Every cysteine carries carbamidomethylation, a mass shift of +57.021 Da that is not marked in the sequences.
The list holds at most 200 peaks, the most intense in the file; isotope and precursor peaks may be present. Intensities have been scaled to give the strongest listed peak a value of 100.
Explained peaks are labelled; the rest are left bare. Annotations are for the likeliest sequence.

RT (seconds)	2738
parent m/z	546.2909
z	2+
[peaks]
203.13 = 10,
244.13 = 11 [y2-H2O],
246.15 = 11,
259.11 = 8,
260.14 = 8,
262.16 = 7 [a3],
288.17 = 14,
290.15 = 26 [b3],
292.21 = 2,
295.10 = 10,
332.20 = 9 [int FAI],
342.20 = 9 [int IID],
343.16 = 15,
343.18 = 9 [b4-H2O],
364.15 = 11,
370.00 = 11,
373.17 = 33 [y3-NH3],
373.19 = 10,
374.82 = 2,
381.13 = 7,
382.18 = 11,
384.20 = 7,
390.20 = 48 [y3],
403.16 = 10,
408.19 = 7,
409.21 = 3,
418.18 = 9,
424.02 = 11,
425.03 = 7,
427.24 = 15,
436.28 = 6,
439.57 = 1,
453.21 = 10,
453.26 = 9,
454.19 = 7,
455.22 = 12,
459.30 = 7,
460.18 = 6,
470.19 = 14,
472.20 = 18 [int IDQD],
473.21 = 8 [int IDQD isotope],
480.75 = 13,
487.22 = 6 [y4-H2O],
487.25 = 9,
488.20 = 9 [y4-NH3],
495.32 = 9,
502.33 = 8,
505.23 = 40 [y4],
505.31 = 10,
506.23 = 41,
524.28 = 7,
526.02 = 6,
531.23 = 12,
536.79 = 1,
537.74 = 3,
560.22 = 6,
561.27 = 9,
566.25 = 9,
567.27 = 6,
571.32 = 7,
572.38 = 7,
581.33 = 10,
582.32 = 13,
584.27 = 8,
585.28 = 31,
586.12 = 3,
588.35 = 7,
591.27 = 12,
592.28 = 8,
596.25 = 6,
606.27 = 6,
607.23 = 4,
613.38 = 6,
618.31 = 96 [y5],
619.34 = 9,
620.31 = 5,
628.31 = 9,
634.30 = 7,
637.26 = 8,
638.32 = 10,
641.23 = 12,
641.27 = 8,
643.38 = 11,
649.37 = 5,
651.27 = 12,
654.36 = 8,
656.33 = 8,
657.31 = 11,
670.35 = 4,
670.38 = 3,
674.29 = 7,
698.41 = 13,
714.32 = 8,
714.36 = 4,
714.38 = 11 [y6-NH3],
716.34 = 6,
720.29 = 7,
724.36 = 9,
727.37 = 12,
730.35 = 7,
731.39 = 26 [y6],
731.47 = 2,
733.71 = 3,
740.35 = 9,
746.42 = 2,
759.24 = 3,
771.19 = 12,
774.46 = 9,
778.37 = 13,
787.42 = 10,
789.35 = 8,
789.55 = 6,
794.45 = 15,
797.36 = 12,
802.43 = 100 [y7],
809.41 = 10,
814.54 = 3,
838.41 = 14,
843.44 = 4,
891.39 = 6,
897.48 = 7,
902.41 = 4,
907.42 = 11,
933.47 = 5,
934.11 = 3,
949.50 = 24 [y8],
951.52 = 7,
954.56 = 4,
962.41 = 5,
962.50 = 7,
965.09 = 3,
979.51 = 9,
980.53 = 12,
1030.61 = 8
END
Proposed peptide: AAFAIIDQDK 99%
Error: +1.3 ppm
Share of listed intensity explained: 34%
Bond coverage: 6 of 9
Protein match: Parvalbumin (LOC116044318, A0A8D0D036)
Residues: 46-55
Measured neutral mass: 1090.567 Da

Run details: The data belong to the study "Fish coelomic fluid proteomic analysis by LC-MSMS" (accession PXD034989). For digestion, trypsin was used. Instrument: timsTOF Pro.